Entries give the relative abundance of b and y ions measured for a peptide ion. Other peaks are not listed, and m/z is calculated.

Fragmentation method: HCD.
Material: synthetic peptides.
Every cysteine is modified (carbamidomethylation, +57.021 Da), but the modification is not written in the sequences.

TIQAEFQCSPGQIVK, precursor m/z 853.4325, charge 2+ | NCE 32
• 147.113: 190 y1+
• 215.139: 330 b2+
• 246.181: 200 y2+
• 343.198: 500 b3+
• 359.265: 160 y3+
• 414.235: 220 b4+
• 487.324: 50 y4+
• 543.277: 100 b5+
• 544.345: 60 y5+
• 641.398: 1000 y6+
• 690.346: 30 b6+
• 728.430: 480 y7+
• 818.404: 20 b7+
• 888.461: 560 y8+
• 978.435: 20 b8+
• 1016.519: 330 y9+
• 1163.588: 710 y10+
• 1292.630: 380 y11+
• 1347.600: 20 b12+
• 1363.667: 470 y12+
• 1491.726: 120 y13+

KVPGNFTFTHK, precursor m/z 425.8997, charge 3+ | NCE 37
• 147.113: 314 y1+
• 228.171: 171 b2+
• 266.648: 57 y4++
• 284.172: 1000 y2+
• 385.219: 628 y3+
• 496.288: 171 b5+
• 524.764: 57 y9++
• 532.288: 571 y4+
• 633.336: 429 y5+
• 643.356: 29 b6+
• 780.404: 114 y6+
• 894.447: 57 y7+
• 951.468: 171 y8+

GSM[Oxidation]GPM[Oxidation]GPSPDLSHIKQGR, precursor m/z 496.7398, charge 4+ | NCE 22
• 145.061: 25 b2+
• 349.118: 25 b4+
• 384.216: 300 y10+++
• 445.577: 225 y12+++
• 446.170: 25 b5+
• 464.585: 175 y13+++
• 469.780: 75 y8++
• 527.294: 75 y9++
• 545.947: 100 y15+++
• 564.954: 300 y16+++
• 575.820: 1000 y10++
• 593.206: 75 b6+
• 613.966: 150 y17+++
• 619.336: 250 y11++
• 650.227: 75 b7+
• 667.862: 200 y12++
• 696.373: 375 y13++
• 834.312: 50 b9+

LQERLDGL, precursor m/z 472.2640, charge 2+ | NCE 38
• 132.102: 280 y1+
• 189.123: 130 y2+
• 242.150: 130 b2+
• 304.150: 40 y3+
• 406.717: 120 b7++
• 417.234: 20 y4+
• 527.294: 130 b4+
• 573.336: 190 y5+
• 702.378: 1000 y6+
• 755.405: 210 b6+
• 812.426: 260 b7+
• 830.437: 780 y7+

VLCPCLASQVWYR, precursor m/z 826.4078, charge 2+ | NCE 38
• 175.119: 200 y1+
• 213.160: 290 b2+
• 338.182: 120 y2+
• 373.190: 130 b3+
• 470.243: 10 b4+
• 524.262: 200 y3+
• 623.330: 110 y4+
• 640.316: 60 y10++
• 751.389: 110 y5+
• 838.421: 400 y6+
• 909.458: 640 y7+
• 1022.542: 390 y8+
• 1182.572: 290 y9+
• 1279.625: 1000 y10+
• 1439.656: 100 y11+

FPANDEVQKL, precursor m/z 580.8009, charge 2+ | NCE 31
• 132.102: 60 y1+
• 245.128: 250 b2+
• 260.197: 390 y2+
• 316.166: 100 b3+
• 388.255: 130 y3+
• 487.324: 90 y4+
• 507.267: 1000 y9++
• 545.235: 70 b5+
• 616.366: 90 y5+
• 674.278: 110 b6+
• 731.393: 80 y6+
• 773.346: 150 b7+
• 845.436: 250 y7+
• 901.405: 130 b8+
• 916.473: 650 y8+
• 1013.526: 230 y9+